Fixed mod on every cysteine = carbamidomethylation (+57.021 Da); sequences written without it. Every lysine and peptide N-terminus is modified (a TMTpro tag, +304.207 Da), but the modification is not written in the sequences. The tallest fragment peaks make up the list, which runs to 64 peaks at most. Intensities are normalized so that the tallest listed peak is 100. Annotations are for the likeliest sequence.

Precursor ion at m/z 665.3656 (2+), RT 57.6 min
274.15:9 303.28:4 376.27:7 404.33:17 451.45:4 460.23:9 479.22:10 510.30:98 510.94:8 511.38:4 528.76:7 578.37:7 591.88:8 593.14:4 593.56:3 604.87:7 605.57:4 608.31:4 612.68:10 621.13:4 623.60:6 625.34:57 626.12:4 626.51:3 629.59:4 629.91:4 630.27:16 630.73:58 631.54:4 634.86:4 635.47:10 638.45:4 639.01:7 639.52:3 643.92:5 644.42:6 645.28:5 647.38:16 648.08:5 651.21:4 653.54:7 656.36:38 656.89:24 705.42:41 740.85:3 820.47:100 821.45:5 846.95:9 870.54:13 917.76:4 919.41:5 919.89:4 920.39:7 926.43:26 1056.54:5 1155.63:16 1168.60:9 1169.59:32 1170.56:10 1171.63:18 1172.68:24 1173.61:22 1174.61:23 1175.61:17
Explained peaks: y2 +VR at 274.15, y4 +HV at 510.30, y5 +D at 625.34, y7 +WD at 926.43, b1 +V at 404.33, b3 +WD at 705.42, b4 +D at 820.47, b5(2+) +H at 479.22, b6 +V at 1056.54, b7 +V at 1155.63, y5-NH3 at 608.31, a1 at 376.27, p-H2O(2+) at 656.36, b4 isotope at 821.45
Matches:
1. VWDDHVVR, 0.99
PTMs: only the fixed ones
Formula: C54[13C]7H93N15[15N]2O16
Calculated monoisotopic mass: 1328.7162 Da
Intensity explained: 47%
Bonds covered: 6 of 7
Source protein: 3-isopropylmalate dehydratase large subunit (leuC, A0ABY3WIP8)
Protein's organism: Streptomyces formicae
Observed mass: 1328.717 Da
Order taken from the database: W2-D3

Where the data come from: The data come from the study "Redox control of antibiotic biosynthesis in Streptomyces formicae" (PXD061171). Sample from Streptomyces formicae. Sample details: material: whole-cell biomass; medium: SFM agar; time: 5 days growth. Cleavage enzyme: trypsin. Peptides were fragmented with CID and the spectra were recorded on Orbitrap Eclipse. Fragment m/z values are accurate only to about 0.5.